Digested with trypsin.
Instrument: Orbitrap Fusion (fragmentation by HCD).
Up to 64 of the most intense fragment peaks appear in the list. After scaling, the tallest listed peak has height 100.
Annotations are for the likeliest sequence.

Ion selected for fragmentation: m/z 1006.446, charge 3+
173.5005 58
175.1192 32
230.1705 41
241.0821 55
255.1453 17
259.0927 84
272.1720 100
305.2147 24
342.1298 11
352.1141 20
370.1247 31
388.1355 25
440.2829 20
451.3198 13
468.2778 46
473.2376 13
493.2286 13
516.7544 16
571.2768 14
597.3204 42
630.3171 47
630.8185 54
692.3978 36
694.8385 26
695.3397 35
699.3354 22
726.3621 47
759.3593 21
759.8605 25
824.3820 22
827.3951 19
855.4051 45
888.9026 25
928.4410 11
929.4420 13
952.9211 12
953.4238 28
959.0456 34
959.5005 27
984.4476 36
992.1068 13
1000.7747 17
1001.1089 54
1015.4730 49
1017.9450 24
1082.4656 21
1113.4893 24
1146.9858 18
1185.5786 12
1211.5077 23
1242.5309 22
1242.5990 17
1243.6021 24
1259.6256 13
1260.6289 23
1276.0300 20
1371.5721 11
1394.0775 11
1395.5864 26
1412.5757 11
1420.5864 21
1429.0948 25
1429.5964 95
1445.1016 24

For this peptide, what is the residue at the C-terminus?
R, arginine.

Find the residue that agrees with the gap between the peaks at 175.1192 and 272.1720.
The separation is 97.0528, consistent with proline (P) at residue mass 97.0528.

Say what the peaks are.
m/z 175.1192: y1 +R
m/z 272.1720: y2 +P
m/z 473.2376: y7 2+
m/z 516.7544: y8 2+ +S
m/z 1259.6256: y11 +GGI
m/z 630.3171: y11 2+
m/z 694.8385: y12 2+ +E
m/z 759.3593: y13 2+ +E
m/z 952.9211: y16 2+ +EEE
m/z 468.2778: b1 +(+304.21)-Y
m/z 597.3204: b2 +E
m/z 726.3621: b3 +E
m/z 855.4051: b4 +E
m/z 984.4476: b5 +E
m/z 1113.4893: b6 +E
m/z 1242.5309: b7 +E
m/z 1371.5721: b8 +E
m/z 255.1453: y2-NH3
m/z 571.2768: y4-NH3
m/z 699.3354: y5-NH3
m/z 827.3951: y6-NH3
m/z 928.4410: y7-NH3
m/z 1015.4730: y8-NH3
m/z 1185.5786: y10-NH3
m/z 1242.5990: y11-NH3
m/z 440.2829: a1
m/z 1000.7747: precursor-NH3 3+
m/z 241.0821: int. EE-H2O
m/z 259.0927: int. EE
m/z 370.1247: int. EEE-H2O
m/z 388.1355: int. EEE
m/z 305.2147: intact tag
m/z 630.8185: y11 2+ isotope
m/z 695.3397: y12 2+ isotope
m/z 759.8605: y13 2+ isotope
m/z 929.4420: y7-NH3 isotope
m/z 1001.1089: precursor-NH3 3+ isotope
m/z 1243.6021: y11-NH3 isotope

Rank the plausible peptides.
(+304.21)-YEEEEEEEEEEGGISTQQC(+57.02)RPR (99%)